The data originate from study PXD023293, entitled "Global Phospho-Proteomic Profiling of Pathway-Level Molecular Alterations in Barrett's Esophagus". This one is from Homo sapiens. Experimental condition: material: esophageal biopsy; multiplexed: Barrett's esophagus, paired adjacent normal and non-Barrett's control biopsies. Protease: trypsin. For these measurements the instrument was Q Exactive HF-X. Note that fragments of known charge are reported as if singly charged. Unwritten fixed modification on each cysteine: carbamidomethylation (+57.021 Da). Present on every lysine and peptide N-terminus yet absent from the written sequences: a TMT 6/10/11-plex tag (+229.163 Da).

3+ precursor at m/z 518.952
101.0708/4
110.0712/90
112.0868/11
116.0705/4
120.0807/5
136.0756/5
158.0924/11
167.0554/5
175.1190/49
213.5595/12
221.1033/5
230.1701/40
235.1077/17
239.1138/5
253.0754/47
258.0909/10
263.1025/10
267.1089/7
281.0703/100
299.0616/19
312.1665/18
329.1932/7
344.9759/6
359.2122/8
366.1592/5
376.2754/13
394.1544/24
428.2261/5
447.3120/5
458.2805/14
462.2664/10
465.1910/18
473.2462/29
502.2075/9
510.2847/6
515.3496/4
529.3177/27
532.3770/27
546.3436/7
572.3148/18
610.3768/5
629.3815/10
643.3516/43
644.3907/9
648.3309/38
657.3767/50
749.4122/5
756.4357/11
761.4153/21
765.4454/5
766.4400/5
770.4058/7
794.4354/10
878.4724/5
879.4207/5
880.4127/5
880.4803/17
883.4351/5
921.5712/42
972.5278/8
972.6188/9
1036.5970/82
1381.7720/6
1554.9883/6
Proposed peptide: EVAQHLGESTVR, probability 0.99
PTMs: only the fixed ones
Molecular formula: C63[13C]4H112N19[15N]O22
Calculated mass: 1553.8365 Da
Intensity explained: 35%
Bond coverage: 8 of 11
Protein's organism: Homo sapiens
Neutral mass: 1553.834 Da
Specificity: one end was not made by the enzyme
Fragment matches:
101.0708  immonium Q
110.0712  immonium H
112.0868  immonium R-NH3
158.0924  y1-NH3
175.1190  y1
230.1701  cleaved tag
359.2122  b1
458.2805  b2
462.2664  y4
529.3177  b3
629.3815  a4
648.3309  y6
657.3767  b4
761.4153  y7
766.4400  a5
794.4354  b5